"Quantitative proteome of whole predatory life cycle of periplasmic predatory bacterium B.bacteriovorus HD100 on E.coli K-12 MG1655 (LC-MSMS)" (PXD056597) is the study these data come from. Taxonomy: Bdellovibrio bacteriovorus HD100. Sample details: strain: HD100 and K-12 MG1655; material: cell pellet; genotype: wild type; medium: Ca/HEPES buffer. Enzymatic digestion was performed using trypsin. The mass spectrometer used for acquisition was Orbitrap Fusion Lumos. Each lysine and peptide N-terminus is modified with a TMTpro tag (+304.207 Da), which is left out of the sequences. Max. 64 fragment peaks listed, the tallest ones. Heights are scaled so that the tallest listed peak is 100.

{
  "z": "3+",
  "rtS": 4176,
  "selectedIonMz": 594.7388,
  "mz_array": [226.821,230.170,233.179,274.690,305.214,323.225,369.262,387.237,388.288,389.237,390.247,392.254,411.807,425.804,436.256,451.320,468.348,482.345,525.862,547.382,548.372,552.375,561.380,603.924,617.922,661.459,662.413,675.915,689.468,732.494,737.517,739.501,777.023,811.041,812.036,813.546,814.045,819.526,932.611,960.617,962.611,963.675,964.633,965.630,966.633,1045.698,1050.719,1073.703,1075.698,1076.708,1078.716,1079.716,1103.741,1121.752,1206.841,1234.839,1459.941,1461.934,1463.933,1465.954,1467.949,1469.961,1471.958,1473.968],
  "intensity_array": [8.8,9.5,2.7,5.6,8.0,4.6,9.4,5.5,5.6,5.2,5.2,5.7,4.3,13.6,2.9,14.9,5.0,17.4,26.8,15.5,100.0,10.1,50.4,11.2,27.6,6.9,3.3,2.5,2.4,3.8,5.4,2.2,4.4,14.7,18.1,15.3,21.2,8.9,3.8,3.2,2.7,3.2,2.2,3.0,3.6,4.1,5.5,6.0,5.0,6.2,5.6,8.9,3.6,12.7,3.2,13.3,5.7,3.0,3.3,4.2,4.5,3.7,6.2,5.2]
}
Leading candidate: KLLSAIPK
Assignment confidence: 99%
Modified residues: only the fixed ones | Monoisotopic mass: 1781.1960 Da | Mass error: -0.8 ppm | Explained intensity: 58% | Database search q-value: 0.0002 | From protein: ABC-type dipeptide transport system, ATPase component (dppD, Q6MNM5) | Position in protein: 554-561 | Measured neutral mass: 1781.195 Da
Labelled peaks: y2²⁺ = 274.690 | intact tag = 305.214 | b1²⁺ = 369.262 | b2²⁺ = 425.804 | y1 = 451.320 | b3²⁺ = 482.345 | b4²⁺ = 525.862 | y2 = 548.372 | b5-H2O²⁺ = 552.375 | b5²⁺ = 561.380 | b6²⁺ = 617.922 | y3 = 661.459 | y4 = 732.494 | b1 = 737.517 | y5 = 819.526 | y6 = 932.611 | b3 = 963.675 | y7 = 1045.698 | b4 = 1050.719 | b5-H2O = 1103.741 | b5 = 1121.752 | a6 = 1206.841 | b6 = 1234.839